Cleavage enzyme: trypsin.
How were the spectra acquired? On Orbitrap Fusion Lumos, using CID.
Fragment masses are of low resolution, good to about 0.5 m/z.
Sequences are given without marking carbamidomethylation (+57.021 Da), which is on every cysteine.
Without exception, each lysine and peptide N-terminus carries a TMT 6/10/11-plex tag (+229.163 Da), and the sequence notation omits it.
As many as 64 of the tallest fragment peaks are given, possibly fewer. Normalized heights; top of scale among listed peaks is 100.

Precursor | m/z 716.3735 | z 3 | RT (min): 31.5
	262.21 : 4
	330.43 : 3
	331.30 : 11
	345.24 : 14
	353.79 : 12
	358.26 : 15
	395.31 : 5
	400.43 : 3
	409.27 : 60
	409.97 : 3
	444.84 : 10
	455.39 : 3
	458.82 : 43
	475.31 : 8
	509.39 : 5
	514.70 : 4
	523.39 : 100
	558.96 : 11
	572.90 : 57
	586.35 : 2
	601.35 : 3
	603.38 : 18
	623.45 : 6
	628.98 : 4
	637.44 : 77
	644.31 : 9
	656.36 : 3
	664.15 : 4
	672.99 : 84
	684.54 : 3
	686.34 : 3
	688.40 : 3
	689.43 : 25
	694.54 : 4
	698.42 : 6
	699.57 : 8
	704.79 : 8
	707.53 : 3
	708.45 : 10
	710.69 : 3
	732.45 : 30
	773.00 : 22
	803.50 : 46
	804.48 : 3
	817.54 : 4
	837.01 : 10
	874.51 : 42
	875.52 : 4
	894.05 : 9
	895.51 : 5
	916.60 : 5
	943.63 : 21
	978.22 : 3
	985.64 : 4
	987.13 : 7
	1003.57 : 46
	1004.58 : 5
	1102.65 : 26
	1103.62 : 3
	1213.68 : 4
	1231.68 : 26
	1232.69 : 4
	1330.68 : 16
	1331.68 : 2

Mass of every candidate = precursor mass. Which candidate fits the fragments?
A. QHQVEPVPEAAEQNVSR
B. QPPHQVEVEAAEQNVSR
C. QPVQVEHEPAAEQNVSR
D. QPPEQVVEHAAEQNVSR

B

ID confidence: 99%
Identified fragments:
* 262.21 = y2
* 345.24 = b4++
* 358.26 = b1
* 409.27 = b5++
* 455.39 = b2
* 458.82 = b6++
* 475.31 = y4
* 523.39 = b7++
* 572.90 = b8++
* 586.35 = y5-NH3
* 603.38 = y5
* 637.44 = b9++
* 672.99 = b10++
* 689.43 = b4
* 699.57 = b11-H2O++
* 708.45 = b11++
* 732.45 = y6
* 773.00 = b12++
* 803.50 = y7
* 804.48 = y7 M+1
* 817.54 = b5
* 837.01 = b13++
* 874.51 = y8
* 875.52 = y8 M+1
* 894.05 = b14++
* 895.51 = y16++
* 916.60 = b6
* 943.63 = b15++
* 987.13 = b16++
* 1003.57 = y9
* 1004.58 = y9 M+1
* 1102.65 = y10
* 1103.62 = y10 M+1
* 1213.68 = y11-H2O
* 1231.68 = y11
* 1232.69 = y11 M+1
* 1330.68 = y12
* 1331.68 = y12 M+1